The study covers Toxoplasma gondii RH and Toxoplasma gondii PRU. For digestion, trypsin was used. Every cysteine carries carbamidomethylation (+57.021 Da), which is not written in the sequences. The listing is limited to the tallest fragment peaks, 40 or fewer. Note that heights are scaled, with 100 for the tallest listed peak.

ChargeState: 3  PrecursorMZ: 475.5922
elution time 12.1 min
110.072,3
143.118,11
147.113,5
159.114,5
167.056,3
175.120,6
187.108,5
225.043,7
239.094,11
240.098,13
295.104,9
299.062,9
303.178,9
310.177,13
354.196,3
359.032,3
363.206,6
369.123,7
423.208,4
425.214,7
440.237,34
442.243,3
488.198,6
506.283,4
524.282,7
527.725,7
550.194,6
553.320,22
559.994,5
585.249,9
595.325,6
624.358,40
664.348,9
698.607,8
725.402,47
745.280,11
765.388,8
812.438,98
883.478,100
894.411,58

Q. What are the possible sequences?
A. QQVSVASTALHQR
Confidence in the match: 99%
Lower-ranked matches: -

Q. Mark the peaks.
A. 110.072 (Imm-H), 159.114 (VS-CO internal), 175.120 (y1), 187.108 (VS internal), 240.098 (b2-NH3), 303.178 (y2), 363.206 (y6^2), 423.208 (y3-NH3), 425.214 (b4-H2O), 440.237 (y3), 442.243 (y8^2), 524.282 (b5-H2O), 553.320 (y4), 595.325 (b6-H2O), 624.358 (y5), 725.402 (y6), 812.438 (y7), 883.478 (y8)

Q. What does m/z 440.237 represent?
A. The peak at m/z 440.237 is assigned to y3, which represents the last 3 residues (HQR), charge 1+.